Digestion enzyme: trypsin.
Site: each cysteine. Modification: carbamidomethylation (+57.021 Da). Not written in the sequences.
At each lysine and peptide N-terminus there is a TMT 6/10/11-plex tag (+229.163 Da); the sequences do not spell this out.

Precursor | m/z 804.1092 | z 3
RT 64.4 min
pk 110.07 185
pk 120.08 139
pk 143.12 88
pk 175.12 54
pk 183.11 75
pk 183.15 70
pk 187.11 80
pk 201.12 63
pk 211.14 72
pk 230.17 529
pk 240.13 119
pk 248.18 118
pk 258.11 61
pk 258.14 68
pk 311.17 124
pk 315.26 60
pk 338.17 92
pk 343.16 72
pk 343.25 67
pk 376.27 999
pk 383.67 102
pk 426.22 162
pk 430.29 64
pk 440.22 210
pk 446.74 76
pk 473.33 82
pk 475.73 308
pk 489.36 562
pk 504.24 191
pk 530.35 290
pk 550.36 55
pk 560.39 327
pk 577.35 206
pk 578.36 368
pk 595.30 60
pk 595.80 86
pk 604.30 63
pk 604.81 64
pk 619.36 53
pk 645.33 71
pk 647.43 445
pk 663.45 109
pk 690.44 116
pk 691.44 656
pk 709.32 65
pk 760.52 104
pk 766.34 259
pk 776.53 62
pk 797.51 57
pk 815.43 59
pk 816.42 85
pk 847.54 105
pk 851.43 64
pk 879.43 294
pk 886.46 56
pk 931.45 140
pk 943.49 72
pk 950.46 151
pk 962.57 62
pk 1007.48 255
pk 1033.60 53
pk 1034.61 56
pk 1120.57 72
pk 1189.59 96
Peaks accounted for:
y1: 376.27
y2: 489.36
y3: 560.39
y4: 647.43
y6: 847.54
y7: 962.57
y8: 1033.60
b4: 709.32
b5: 766.34
b6: 879.43
b7: 950.46
b8: 1007.48
b9: 1120.57
b6-CH4SO: 815.43
b7-CH4SO: 886.46
b8-CH4SO: 943.49
b10-H2O: 1189.59
a6: 851.43
internal GLS-H2O: 240.13
internal AAD: 258.11
internal GLS: 258.14
tag ion: 230.17
y8 13C: 1034.61
Call: TM[Oxidation]ACGIAGLSVAADSLSAIK 99%
Chemical formula: C97[13C]8H182N24[15N]2O33S2; Calculated monoisotopic mass: 2409.3013 Da; Error: +1.8 ppm; Intensity explained: 48%; Cleavages seen: 13 of 19